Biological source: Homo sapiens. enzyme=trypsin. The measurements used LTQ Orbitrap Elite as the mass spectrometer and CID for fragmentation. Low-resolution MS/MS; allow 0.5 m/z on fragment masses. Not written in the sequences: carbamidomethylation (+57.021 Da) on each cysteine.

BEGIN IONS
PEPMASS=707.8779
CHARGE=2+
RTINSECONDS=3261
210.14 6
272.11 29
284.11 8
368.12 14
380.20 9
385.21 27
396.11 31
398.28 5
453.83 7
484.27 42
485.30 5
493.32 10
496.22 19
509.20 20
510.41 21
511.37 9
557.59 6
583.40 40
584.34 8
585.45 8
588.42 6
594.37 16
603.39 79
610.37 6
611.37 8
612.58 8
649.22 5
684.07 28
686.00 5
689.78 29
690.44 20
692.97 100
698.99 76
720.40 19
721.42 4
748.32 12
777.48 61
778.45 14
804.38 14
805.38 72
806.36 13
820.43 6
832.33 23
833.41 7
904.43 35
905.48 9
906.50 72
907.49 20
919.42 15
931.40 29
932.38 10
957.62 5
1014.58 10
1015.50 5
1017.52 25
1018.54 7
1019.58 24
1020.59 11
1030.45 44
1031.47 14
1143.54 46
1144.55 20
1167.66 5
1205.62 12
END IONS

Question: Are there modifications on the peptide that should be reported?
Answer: Yes, the peptide is modified: formylation on the N-terminus.

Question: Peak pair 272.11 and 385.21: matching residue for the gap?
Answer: Gap: 113.10 | Match: leucine or isoleucine (L/I) | Residue mass: 113.08

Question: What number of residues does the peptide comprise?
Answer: Its length is 12 residues.

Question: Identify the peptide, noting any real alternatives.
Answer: (+27.99)-YGFIEGHVVIPR, probability 85%; else something unlisted, probability 15%

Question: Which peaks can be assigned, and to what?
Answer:
- precursor-H2O++, 698.99
- y8, 906.50
- y7, 777.48
- b10, 1143.54
- b9, 1030.45
- y4, 484.27
- y5, 583.40
- b3, 396.11
- y2, 272.11
- b8, 931.40
- y3, 385.21
- y9, 1019.58
- b7, 832.33
- y9++, 510.41
- b4, 509.20
- y8 isotope, 907.49
- b10 isotope, 1144.55
- y6, 720.40
- y7 isotope, 778.45
- a3, 368.12
- b9 isotope, 1031.47
- a7, 804.38
- y11-H2O, 1205.62
- y9 isotope, 1020.59
- b8 isotope, 932.38
- y11++, 612.58
- y5 isotope, 584.34
- y8++, 453.83
- b7 isotope, 833.41
- a5, 610.37
- y4 isotope, 485.30
- y6 isotope, 721.42